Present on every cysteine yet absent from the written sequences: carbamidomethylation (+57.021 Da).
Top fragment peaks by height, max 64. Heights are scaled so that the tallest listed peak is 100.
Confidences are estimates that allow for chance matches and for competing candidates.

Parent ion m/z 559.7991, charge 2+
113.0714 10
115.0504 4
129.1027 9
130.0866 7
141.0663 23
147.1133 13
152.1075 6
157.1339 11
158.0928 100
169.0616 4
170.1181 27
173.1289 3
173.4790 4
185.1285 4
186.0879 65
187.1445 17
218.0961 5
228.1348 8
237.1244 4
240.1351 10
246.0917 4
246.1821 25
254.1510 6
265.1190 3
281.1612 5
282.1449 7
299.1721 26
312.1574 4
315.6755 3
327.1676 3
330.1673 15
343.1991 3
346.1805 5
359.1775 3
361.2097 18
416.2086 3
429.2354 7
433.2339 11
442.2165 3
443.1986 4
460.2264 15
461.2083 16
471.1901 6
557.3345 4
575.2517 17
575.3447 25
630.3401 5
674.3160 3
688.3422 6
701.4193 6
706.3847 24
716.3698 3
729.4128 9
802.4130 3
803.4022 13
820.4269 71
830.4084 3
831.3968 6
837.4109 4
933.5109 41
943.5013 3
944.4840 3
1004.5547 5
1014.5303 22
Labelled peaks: 147.1133 (y1) | 246.1821 (y2) | 361.2097 (y3) | 575.3447 (y4) | 706.3847 (y5) | 820.4269 (y6) | 933.5109 (y7) | 1004.5547 (y8) | 186.0879 (b2) | 299.1721 (b3) | 129.1027 (y1-H2O) | 130.0866 (y1-NH3) | 343.1991 (y3-H2O) | 557.3345 (y4-H2O) | 802.4130 (y6-H2O) | 803.4022 (y6-NH3) | 169.0616 (b2-NH3) | 281.1612 (b3-H2O) | 282.1449 (b3-NH3) | 158.0928 (a2) | 157.1339 (int AI-CO) | 185.1285 (int AI) | 218.0961 (int NM-CO) | 228.1348 (int IN) | 246.0917 (int NM) | 330.1673 (int K[hydroxyisobutyryl]D) | 346.1805 (int MK[hydroxyisobutyryl]) | 359.1775 (int INM) | 429.2354 (int K[hydroxyisobutyryl]DV) | 460.2264 (int NMK[hydroxyisobutyryl]) | 461.2083 (int MK[hydroxyisobutyryl]D) | 575.2517 (int NMK[hydroxyisobutyryl]D)
First choice: NAINMK[hydroxyisobutyryl]DVK, 0.90
Molecular formula: C47H83N13O16S; Calculated mass: 1117.5801 Da; Intensity explained: 72%; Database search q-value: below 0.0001; Protein: Synaptotagmin-1 (Syt1, P46096); Precursor neutral mass: 1117.584 Da

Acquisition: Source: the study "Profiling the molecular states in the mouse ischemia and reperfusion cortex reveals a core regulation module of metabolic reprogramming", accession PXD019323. organism=Mus musculus. Protease: trypsin. Instrument = Q Exactive Plus; fragmentation = HCD.